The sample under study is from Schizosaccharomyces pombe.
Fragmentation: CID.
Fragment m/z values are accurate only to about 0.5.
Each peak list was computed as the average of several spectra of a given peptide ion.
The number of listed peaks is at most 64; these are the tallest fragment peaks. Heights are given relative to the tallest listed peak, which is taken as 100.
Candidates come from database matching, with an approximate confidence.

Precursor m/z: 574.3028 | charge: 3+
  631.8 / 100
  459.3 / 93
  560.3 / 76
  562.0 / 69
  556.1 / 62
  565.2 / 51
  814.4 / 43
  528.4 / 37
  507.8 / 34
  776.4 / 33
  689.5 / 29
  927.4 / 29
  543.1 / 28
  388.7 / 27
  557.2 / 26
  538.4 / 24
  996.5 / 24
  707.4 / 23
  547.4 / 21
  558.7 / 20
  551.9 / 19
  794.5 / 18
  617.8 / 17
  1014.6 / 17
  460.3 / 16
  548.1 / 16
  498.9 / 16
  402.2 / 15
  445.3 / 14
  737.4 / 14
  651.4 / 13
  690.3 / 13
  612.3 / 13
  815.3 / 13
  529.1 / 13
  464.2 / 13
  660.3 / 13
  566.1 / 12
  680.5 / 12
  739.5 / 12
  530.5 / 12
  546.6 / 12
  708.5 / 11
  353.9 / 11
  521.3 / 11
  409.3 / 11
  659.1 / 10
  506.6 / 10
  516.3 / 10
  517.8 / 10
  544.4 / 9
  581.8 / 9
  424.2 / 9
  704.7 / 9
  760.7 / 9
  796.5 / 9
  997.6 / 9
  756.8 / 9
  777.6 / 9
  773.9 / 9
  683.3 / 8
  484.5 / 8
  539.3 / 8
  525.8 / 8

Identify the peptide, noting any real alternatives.
M(ox)PVLIEDLSFTGNLR - 0.99

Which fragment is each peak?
{"y3": 402.2, "y4": 459.3, "y4 iso1": 460.3, "b8^2": 464.2, "b9^2": 507.8, "y5": 560.3, "b11^2": 631.8, "b12^2": 660.3, "y12^2": 689.5, "y6": 707.4, "y6 iso1": 708.5, "b14^2": 773.9, "y7": 794.5, "b7": 814.4, "b7 iso1": 815.3, "b9-H2O": 996.5, "b9-H2O iso1": 997.6, "b9": 1014.6}

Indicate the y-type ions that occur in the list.
y3, y4, y5, y6, y7 and y12.